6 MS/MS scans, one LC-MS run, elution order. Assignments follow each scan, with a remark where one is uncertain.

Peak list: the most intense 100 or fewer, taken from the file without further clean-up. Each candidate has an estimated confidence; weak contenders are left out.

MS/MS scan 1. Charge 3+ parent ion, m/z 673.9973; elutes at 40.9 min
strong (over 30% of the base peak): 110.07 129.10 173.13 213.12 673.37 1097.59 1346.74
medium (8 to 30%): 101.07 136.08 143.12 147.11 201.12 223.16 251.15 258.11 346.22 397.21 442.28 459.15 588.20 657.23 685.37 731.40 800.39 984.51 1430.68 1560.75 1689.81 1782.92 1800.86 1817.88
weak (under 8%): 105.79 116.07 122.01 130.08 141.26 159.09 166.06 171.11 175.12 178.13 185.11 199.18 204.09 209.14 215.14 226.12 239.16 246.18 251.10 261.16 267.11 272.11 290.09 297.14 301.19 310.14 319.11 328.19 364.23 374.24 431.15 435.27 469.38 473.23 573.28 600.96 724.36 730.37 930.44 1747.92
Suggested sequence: SLQ[+0.9840]EIQELDKEDESLNK with an M+1 precursor
Estimated confidence: 0.30
Alternatives: SLQEIQELDKEDESLNK with an M+2 precursor [0.10]
A deamidated peptide is hard to tell from a heavier isotope of the unmodified one.
Peak assignments for the leading candidate: 101.07 -> Q immonium | 130.08 -> y1-NH3+ | 147.11 -> y1+ | 173.13 -> a2+ | 201.12 -> b2+ | 261.16 -> y2+ | 374.24 -> y3+ | 473.23 -> y8-NH3++ | 573.28 -> y5-NH3+ | 724.36 -> y12++ | 1430.68 -> y12-NH3+ | 1560.75 -> y13+ | 1689.81 -> y14+ | 1800.86 -> y15-H2O+

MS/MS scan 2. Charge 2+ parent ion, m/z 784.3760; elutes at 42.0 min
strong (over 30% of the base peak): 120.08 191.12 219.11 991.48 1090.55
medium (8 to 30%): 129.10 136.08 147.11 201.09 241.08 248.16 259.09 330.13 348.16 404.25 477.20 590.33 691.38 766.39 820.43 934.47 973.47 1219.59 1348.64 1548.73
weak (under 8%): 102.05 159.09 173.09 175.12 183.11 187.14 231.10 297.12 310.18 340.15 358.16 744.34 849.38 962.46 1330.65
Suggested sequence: FAEEVGNETWGVTK with an M+1 precursor
Estimated confidence: 0.99
Share of listed intensity explained: 85%
Peak assignments: 102.05 -> E immonium | 120.08 -> F immonium | 147.11 -> y1+ | 159.09 -> W immonium | 191.12 -> a2+ | 219.11 -> b2+ | 231.10 -> int(ET) | 241.08 -> int(EE-H2O) | 248.16 -> y2+ | 259.09 -> int(EE) | 330.13 -> int(AEE) | 340.15 -> int(EEV-H2O) | 348.16 -> b3+ | 358.16 -> int(EEV) | 404.25 -> y4+ | 477.20 -> b4+ | 590.33 -> y5+ | 691.38 -> y6+ | 820.43 -> y7+ | 934.47 -> y8+ | 973.47 -> y9-H2O+ | 991.48 -> y9+ | 1090.55 -> y10+ | 1219.59 -> y11+ | 1348.64 -> y12+

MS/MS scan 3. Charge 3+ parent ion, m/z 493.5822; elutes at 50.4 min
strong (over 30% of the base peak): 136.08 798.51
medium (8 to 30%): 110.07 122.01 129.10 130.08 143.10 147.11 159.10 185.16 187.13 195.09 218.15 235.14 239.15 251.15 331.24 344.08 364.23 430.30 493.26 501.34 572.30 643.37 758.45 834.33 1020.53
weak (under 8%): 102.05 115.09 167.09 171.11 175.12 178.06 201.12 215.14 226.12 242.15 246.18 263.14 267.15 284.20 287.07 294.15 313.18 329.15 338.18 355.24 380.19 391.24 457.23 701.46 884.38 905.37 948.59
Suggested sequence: YVGHC[+45.9877]LDAAAVLAK with an M+2 precursor
Estimated confidence: 0.99
Share of listed intensity explained: 50%
Peak assignments: 110.07 -> H immonium | 136.08 -> Y immonium | 167.09 -> int(GH-CO) | 171.11 -> int(AV) | 195.09 -> int(GH) | 201.12 -> y2-NH3+ | 218.15 -> y2+ | 235.14 -> a2+ | 242.15 -> int(AAV) | 263.14 -> b2+ | 284.20 -> int(AVL) | 287.07 -> int(HC[+45.9877]) | 329.15 -> int(DAAA) | 331.24 -> y3+ | 344.08 -> int(GHC[+45.9877]) | 355.24 -> int(AAVL) | 430.30 -> y4+ | 457.23 -> b4+ | 501.34 -> y5+ | 758.45 -> y8+ | 834.33 -> b7+ | 905.37 -> b8+ | 1020.53 -> y10+

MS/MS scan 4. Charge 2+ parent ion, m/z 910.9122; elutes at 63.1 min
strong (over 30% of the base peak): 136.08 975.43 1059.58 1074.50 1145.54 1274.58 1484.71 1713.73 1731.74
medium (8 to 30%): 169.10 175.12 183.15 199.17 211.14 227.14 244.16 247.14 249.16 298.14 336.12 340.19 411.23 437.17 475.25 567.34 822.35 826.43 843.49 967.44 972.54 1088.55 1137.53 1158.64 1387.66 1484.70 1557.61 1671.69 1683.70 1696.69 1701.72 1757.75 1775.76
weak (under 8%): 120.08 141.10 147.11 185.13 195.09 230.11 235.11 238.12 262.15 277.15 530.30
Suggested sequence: GDYPLEAVC[+45.9877]MQHAIAR with an M+1 precursor
Estimated confidence: 0.90
Share of listed intensity explained: 41%
Peak assignments: 136.08 -> Y immonium | 175.12 -> y1+ | 336.12 -> b3+ | 340.19 -> int(PLE) | 411.23 -> int(PLEA) | 567.34 -> y5+ | 826.43 -> y7+ | 975.43 -> y8+ | 1074.50 -> y9+ | 1145.54 -> y10+ | 1274.58 -> y11+ | 1387.66 -> y12+ | 1484.71 -> y13+

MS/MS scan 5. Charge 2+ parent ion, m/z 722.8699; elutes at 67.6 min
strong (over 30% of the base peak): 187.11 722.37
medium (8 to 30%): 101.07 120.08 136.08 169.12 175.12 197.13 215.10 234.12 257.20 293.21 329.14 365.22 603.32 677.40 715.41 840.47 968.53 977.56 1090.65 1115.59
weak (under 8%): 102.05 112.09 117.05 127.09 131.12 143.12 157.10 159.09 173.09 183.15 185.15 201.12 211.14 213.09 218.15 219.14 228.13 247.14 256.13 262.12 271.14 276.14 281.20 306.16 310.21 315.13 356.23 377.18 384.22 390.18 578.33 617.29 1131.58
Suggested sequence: DVNFQYVNVFAK with an M+1 precursor
Estimated confidence: 0.99
Share of listed intensity explained: 58%
Peak assignments: 101.07 -> Q immonium | 120.08 -> F immonium | 136.08 -> Y immonium | 187.11 -> a2+ | 201.12 -> y2-NH3+ | 215.10 -> b2+ | 218.15 -> y2+ | 234.12 -> int(NF-CO) | 262.12 -> int(NF) | 276.14 -> int(FQ) | 329.14 -> b3+ | 365.22 -> y3+ | 377.18 -> int(YVN) | 390.18 -> int(NFQ) | 578.33 -> y5+ | 677.40 -> y6+ | 722.37 -> prec++ | 840.47 -> y7+ | 968.53 -> y8+ | 1115.59 -> y9+

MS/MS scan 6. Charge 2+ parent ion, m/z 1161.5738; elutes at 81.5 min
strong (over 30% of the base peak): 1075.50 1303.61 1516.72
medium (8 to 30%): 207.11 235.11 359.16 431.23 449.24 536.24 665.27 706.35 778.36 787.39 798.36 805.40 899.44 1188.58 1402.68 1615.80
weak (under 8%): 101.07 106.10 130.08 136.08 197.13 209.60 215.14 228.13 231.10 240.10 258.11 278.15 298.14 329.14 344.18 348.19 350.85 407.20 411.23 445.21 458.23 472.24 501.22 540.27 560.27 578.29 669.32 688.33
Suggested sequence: AYLTEQVNVDLPAEIEEEMK with an M+1 precursor
Estimated confidence: 0.90
Share of listed intensity explained: 84%
Peak assignments: 101.07 -> Q immonium | 136.08 -> Y immonium | 197.13 -> int(LT-H2O) | 207.11 -> a2+ | 215.14 -> int(LT) | 228.13 -> int(QV) | 231.10 -> int(TE) | 235.11 -> b2+ | 240.10 -> int(EQ-H2O) | 258.11 -> int(EQ) | 278.15 -> y2+ | 298.14 -> int(PAE) | 329.14 -> int(NVD) | 344.18 -> int(LTE) | 348.19 -> b3+ | 359.16 -> int(TEQ) | 411.23 -> int(LPAE) | 431.23 -> b4-H2O+ | 449.24 -> b4+ | 458.23 -> int(TEQV) | 472.24 -> int(LTEQ) | 501.22 -> int(EIEE) | 536.24 -> y4+ | 560.27 -> b5-H2O+ | 688.33 -> b6-H2O+ | 778.36 -> y6+ | 787.39 -> b7-H2O+ | 805.40 -> b7+ | 1075.50 -> y9+ | 1188.58 -> y10+ | 1303.61 -> y11+ | 1402.68 -> y12+ | 1516.72 -> y13+ | 1615.80 -> y14+

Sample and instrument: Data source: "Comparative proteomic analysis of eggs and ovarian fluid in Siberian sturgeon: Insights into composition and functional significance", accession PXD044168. Species of origin: Acipenser baerii. Digestion: trypsin. Measurements were performed with Orbitrap Exploris 480 as the instrument.